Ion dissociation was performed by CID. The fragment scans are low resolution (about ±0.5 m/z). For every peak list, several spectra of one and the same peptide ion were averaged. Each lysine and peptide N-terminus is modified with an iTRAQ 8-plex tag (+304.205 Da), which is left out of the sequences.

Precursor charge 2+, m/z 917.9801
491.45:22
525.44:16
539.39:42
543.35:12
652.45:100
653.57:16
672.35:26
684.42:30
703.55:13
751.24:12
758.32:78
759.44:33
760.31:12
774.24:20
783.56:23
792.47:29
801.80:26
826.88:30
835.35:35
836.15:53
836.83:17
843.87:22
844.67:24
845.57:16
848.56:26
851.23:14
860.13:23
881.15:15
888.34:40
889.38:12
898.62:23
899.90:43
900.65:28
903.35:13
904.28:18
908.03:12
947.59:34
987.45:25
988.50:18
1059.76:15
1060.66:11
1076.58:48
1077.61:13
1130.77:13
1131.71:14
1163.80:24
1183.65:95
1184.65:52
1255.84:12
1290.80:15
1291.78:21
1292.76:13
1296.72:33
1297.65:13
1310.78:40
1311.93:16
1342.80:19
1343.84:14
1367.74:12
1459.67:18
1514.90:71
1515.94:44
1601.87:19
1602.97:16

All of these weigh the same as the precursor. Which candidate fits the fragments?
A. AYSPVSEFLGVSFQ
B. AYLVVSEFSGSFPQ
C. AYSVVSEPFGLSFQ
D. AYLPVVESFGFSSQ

(D)

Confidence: very strong
Peak assignments: 652.45 = b3 | 1183.65 = y11 | 1514.90 = b11 | 1184.65 = y11 13C | 1076.58 = b7 | 1515.94 = b11 13C | 539.39 = b2 | 888.34 = y8 | 1310.78 = b9 | 947.59 = b6 | 1296.72 = y12 | 672.35 = y6 | 848.56 = b5 | 987.45 = y9 | 1163.80 = b8 | 1601.87 = b12 | 988.50 = y9 13C | 1459.67 = y13 | 1311.93 = b9 13C | 1602.97 = b12 13C | 653.57 = b3 13C | 1077.61 = b7 13C | 1297.65 = y12 13C | 889.38 = y8 13C | 1367.74 = b10